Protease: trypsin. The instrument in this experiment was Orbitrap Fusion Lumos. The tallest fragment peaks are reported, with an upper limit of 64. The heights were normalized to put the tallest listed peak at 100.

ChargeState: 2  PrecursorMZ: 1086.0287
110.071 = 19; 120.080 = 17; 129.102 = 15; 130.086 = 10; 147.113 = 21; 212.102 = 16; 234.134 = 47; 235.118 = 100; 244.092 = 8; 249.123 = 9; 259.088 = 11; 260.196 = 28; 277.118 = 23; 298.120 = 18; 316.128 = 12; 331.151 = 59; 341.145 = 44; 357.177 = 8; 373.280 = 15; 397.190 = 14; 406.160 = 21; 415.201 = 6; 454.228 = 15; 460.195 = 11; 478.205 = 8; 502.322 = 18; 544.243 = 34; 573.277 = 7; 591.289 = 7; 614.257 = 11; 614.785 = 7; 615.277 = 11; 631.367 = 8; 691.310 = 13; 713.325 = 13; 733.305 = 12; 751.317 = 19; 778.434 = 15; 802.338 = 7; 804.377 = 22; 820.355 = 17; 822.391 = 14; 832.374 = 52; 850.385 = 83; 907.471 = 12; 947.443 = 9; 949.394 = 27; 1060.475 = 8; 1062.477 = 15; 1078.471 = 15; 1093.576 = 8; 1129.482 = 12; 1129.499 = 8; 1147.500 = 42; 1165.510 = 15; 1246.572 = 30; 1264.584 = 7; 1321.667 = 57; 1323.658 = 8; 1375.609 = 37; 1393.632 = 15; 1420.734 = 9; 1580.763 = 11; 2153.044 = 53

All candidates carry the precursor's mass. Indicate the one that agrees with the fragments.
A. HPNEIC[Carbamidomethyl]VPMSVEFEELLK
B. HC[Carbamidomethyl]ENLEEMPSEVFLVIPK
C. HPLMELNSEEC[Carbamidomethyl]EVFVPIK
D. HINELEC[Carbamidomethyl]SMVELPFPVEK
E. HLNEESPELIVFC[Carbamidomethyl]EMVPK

A
Count the b and y ions that match: 21 for A, 1 for B, 3 for C, 2 for D and 1 for E.

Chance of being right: 0.99
Peaks accounted for: immonium H = 110.071, immonium F = 120.080, y1-H2O = 129.102, y1-NH3 = 130.086, y1 = 147.113, int. PN = 212.102, b2 = 235.118, int. NE = 244.092, int. EF-CO = 249.123, y2 = 260.196, int. EF = 277.118, b3-H2O = 331.151, int. PNE = 341.145, int. NEI = 357.177, y3 = 373.280, int. EFE = 406.160, int. VPMS = 415.201, int. PNEI = 454.228, b4-H2O = 460.195, b4 = 478.205, y4 = 502.322, int. PMSVE = 544.243, b5-H2O = 573.277, b5 = 591.289, int. PNEIC[Carbamidomethyl] = 614.257, y5 = 631.367, int. PMSVEF = 691.310, int. PNEIC[Carbamidomethyl]V = 713.325, b6-H2O = 733.305, b6 = 751.317, y6 = 778.434, a7 = 822.391, b7-H2O = 832.374, b7 = 850.385, y7 = 907.471, b8 = 947.443, b9-H2O = 1060.475, b9 = 1078.471, y9 = 1093.576, b10-H2O = 1147.500, b10 = 1165.510, b11-H2O = 1246.572, b11 = 1264.584, y11 = 1321.667, b12-H2O = 1375.609, b12 = 1393.632, y12 = 1420.734, y13 = 1580.763